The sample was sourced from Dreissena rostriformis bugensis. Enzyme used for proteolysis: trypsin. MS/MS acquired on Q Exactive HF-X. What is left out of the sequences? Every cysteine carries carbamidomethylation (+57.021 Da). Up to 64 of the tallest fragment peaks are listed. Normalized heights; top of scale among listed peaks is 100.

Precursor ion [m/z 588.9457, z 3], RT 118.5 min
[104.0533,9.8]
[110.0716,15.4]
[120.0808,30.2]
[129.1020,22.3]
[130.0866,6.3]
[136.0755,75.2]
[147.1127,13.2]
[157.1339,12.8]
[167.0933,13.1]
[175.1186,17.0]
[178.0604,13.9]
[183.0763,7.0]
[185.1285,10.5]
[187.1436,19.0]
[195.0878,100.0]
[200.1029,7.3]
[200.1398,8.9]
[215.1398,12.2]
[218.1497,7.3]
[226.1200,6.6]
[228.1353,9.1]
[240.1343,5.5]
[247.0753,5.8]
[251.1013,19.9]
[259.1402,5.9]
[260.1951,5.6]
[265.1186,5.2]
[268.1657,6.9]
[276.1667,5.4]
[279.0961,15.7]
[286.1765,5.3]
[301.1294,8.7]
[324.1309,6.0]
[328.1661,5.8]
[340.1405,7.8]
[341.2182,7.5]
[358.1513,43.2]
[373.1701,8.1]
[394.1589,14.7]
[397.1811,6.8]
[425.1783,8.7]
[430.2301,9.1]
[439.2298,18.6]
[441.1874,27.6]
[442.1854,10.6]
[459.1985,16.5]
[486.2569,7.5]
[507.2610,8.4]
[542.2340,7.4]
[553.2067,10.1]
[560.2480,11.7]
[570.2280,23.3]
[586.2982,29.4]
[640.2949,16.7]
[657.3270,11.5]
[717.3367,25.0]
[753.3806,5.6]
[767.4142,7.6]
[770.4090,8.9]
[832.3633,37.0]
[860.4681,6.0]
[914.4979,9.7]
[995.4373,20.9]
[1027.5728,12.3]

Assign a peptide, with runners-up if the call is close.
* DKEIGNIYDMFYTR (confidence 99%)

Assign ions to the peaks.
136.0755  immonium Y
832.3633  y6
120.0808  immonium F
586.2982  y4
717.3367  y5
995.4373  y7
439.2298  y3
175.1186  y1
640.2949  y10 2+
657.3270  b6
104.0533  immonium M
770.4090  b7
373.1701  b3
486.2569  b4
226.1200  b2-H2O
259.1402  y2-NH3
753.3806  b7-NH3
276.1667  y2

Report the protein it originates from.
Deoxynucleoside triphosphate triphosphohydrolase SAMHD1 (DPMN_171769, A0A9D4IFG0, Dreissena polymorpha), residues 358 to 371.

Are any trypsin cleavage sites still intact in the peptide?
The chain stayed uncut after K2, which makes 1.

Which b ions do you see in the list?
b3, b4, b6 and b7.

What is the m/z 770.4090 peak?
Peak at m/z 770.4090, assigned b7: the first 7 residues (DKEIGNI), charge 1+.